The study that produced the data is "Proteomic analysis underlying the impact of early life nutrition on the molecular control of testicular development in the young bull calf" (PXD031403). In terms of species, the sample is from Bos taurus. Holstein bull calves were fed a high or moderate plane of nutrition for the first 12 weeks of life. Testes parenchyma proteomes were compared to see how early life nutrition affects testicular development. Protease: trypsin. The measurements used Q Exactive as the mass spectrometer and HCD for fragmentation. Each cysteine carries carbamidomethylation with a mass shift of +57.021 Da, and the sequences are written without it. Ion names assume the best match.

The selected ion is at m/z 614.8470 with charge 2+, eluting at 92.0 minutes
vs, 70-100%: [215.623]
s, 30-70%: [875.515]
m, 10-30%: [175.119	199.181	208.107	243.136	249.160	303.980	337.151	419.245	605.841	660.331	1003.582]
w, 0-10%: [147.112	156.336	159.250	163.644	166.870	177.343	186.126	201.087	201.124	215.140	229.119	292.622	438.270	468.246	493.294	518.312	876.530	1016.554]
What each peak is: 175.119 is y1 +R, 419.245 is y3 +LM, 518.312 is y4 +V, 875.515 is y7 +PFL, 438.270 is y7²⁺, 1003.582 is y8 +Q, 208.107 is b2-H2O, 337.151 is b3-NH3, 605.841 is precursor-H2O²⁺
Peptide candidates:
1. QPQPFLVLMR: firm
Elemental formula: C57H93N15O13S
Precursor error: -0.3 ppm
Share of listed intensity explained: 32%
Bonds covered: 5 of 9
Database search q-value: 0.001
Source protein: Cullin 7 (CUL7, E1BK00)
Organism: Bos taurus